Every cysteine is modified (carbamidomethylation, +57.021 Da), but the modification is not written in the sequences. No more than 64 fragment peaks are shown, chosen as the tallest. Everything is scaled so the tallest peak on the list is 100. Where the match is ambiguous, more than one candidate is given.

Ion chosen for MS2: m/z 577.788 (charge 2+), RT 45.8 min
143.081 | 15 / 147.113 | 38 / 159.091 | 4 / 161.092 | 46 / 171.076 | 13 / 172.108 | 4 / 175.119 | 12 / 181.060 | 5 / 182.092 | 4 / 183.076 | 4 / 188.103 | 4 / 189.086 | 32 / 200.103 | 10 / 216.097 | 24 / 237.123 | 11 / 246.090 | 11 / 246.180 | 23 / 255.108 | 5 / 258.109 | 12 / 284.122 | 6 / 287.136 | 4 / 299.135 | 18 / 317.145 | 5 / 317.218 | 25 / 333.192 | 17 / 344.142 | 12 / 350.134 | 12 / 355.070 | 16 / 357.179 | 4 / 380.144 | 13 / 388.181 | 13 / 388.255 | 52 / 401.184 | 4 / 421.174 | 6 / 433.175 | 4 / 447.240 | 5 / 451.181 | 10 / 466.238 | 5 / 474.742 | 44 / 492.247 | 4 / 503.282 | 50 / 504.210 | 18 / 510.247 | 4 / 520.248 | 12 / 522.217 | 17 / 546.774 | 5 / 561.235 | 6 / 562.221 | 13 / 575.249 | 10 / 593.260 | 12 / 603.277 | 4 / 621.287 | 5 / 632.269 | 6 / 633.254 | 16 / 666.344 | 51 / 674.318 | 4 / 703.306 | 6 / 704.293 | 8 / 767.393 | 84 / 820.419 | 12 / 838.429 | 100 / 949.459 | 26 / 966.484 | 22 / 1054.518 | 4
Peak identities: 147.113: y1, 246.180: y2, 317.218: y3, 388.255: y4, 503.282: y5, 666.344: y6, 767.393: y7, 838.429: y8, 966.484: y9, 189.086: b2, 317.145: b3, 388.181: b4, 820.419: y8-H2O, 949.459: y9-NH3, 474.742: y9-H2O²⁺, 171.076: b2-H2O, 299.135: b3-H2O, 161.092: a2, 143.081: int. AA, 172.108: int. QA-CO, 188.103: int. SQ-CO, 200.103: int. QA, 216.097: int. SQ, 258.109: int. DAA, 287.136: int. SQA, 350.134: int. YDA, 357.179: int. DAAV, 380.144: int. TYD, 421.174: int. YDAA, 451.181: int. ATYD
Suggested sequence: TSQATYDAAVK - near certain
PTMs: none
Bonds covered: 9 of 10
Observed mass: 1153.561 Da

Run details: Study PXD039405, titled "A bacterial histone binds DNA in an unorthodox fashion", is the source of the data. Experimental condition: organism: Bdellovibrio bacteriovorus; material: cells; extract: whole cell extract; method: Q Exactive, HCD, 120 min gradient. Proteins were proteolysed with trypsin. Fragmentation technique: HCD.